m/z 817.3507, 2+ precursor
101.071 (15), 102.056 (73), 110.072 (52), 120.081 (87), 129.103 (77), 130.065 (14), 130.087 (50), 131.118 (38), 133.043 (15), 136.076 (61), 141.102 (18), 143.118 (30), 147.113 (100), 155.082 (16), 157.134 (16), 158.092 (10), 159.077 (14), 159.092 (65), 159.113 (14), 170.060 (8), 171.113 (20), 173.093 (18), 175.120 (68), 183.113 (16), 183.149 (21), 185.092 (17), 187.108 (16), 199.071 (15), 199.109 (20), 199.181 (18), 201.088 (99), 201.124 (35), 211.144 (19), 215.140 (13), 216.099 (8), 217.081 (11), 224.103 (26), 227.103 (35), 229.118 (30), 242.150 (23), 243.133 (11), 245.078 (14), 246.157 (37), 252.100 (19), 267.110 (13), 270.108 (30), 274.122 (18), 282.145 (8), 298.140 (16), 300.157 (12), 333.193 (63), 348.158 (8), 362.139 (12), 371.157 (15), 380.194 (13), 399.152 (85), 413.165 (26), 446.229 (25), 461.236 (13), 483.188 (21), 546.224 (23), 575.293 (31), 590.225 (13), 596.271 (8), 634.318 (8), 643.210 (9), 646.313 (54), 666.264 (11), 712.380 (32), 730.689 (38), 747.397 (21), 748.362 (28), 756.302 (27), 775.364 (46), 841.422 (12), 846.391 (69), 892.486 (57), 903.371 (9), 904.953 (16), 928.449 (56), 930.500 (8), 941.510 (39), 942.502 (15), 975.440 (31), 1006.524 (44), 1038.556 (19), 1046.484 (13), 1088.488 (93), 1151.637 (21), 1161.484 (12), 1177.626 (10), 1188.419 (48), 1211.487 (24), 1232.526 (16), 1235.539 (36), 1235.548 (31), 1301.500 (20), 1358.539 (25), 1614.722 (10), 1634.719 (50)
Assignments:
- 147.113: y1
- 333.193: y2
- 712.380: y5
- 841.422: y6
- 928.449: y7
- 1088.488: y8
- 1235.548: y9
- 199.071: b2
- 270.108: b3
- 399.152: b4
- 546.224: b5
- 1188.419: b10
- 1301.500: b11
- 129.103: y1-H2O
- 130.087: y1-NH3
- 252.100: b3-H2O
- 371.157: a4
- 348.158: AEF internal
- 380.194: HEI internal
- 483.188: SEHE internal
- 101.071: Q immonium
- 102.056: E immonium
- 110.072: H immonium
- 120.081: F immonium
- 133.043: C(cam) immonium
- 159.092: W immonium
Proposed peptide: [Gln->pyro-Glu]-QSAEFC[Carbamidomethyl]SEHEIWK (prob. 99%)
PTMs: cyclisation to pyroglutamate on the N-terminus and carbamidomethylation on C6 | Calculated mass: 1632.6879 Da | Matched intensity: 39% | Backbone bonds with an ion: 10 of 12 | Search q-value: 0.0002

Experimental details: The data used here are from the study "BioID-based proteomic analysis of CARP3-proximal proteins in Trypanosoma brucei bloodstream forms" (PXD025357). Species sampled: Trypanosoma brucei. The sample: material: cells; time: bloodstream form. The peptides result from digestion with trypsin. Instrument used: Q Exactive. Note that fragments of known charge are reported as if singly charged.